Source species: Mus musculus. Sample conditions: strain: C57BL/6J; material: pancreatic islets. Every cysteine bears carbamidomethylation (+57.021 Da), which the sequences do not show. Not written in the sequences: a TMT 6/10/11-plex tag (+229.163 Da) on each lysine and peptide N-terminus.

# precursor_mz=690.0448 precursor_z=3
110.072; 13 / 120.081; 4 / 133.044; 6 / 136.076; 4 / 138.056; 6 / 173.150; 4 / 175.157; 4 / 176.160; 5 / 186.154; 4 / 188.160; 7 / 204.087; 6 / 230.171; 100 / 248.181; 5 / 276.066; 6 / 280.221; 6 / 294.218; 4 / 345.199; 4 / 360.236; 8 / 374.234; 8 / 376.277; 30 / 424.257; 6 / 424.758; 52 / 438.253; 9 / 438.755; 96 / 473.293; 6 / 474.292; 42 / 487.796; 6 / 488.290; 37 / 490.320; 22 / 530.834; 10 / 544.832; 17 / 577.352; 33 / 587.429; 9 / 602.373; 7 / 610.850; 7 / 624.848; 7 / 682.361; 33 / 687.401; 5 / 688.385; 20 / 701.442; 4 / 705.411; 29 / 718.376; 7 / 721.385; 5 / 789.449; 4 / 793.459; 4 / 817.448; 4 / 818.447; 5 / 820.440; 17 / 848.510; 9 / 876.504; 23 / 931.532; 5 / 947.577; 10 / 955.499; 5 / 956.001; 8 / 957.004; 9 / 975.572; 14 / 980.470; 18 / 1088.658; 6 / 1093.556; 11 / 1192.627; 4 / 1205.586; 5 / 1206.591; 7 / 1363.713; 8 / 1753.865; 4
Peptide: KCEVLCN[+0.9840]QSNK (confidence 99%)
Chemical formula: C78[13C]12H153N20[15N]3O27S2
Calculated monoisotopic mass: 2067.1061 Da
Matched intensity: 67%
Bond coverage: 10 of 10
Protein match: Transmembrane 9 superfamily member 4 (Tm9sf4, Q8BH24)
Taxon: Mus musculus
Observed mass: 2067.113 Da
Matched peaks:
133.044: immonium C(cam)
230.171: whole tag
276.066: int CN[+0.9840]
294.218: b1 2+
374.234: b2 2+
376.277: y1
438.755: b3 2+
473.293: y2-NH3
488.290: b4 2+
490.320: y2
544.832: b5 2+
577.352: y3
587.429: b1
624.848: b6 2+
682.361: b7 2+
687.401: y4-H2O
688.385: y4-NH3
705.411: y4
820.440: y5
848.510: a3
876.504: b3
947.577: a4
975.572: b4
980.470: y6
1088.658: b5
1093.556: y7
1192.627: y8
1363.713: b7